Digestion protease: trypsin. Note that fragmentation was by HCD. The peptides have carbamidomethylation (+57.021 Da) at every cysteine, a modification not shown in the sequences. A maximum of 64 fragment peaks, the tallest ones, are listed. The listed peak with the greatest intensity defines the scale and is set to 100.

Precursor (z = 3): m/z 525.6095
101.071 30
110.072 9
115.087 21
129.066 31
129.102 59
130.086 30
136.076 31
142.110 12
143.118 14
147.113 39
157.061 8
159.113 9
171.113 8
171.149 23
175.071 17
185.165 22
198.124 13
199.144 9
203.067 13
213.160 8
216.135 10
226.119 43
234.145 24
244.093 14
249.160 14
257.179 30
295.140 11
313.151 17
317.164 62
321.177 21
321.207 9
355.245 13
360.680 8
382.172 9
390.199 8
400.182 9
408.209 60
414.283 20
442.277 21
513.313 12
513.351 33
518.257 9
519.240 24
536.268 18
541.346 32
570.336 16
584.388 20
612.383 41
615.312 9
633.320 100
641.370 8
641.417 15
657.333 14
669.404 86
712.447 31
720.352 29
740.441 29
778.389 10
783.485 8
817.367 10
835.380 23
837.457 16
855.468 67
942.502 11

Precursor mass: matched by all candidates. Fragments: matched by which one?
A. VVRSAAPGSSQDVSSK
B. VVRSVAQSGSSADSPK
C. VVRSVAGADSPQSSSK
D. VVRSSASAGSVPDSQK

C - VVRSVAGADSPQSSSK.

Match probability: 99%
What each peak is: 101.071 (Imm-Q), 129.066 (int. AG), 129.102 (y1-H2O), 130.086 (y1-NH3), 143.118 (int. VA-CO), 147.113 (y1), 157.061 (int. SS-H2O), 171.113 (int. VA), 171.149 (a2), 175.071 (int. SS), 198.124 (int. PQ-CO), 199.144 (b2), 203.067 (int. DS), 216.135 (y2-H2O), 226.119 (int. PQ), 234.145 (y2), 244.093 (int. GAD), 295.140 (int. SPQ-H2O), 313.151 (int. SPQ), 317.164 (y6^2), 321.177 (y3), 355.245 (b3), 360.680 (y7^2), 390.199 (y4-H2O), 400.182 (int. SPQS), 408.209 (y4), 414.283 (a4), 442.277 (b4), 513.351 (a5), 518.257 (y5-H2O), 519.240 (y5-NH3), 536.268 (y5), 541.346 (b5), 584.388 (a6), 612.383 (b6), 615.312 (y6-H2O), 633.320 (y6), 669.404 (b7), 712.447 (a8), 720.352 (y7), 740.441 (b8), 817.367 (y8-H2O), 835.380 (y8), 837.457 (b9-H2O), 855.468 (b9), 942.502 (b10)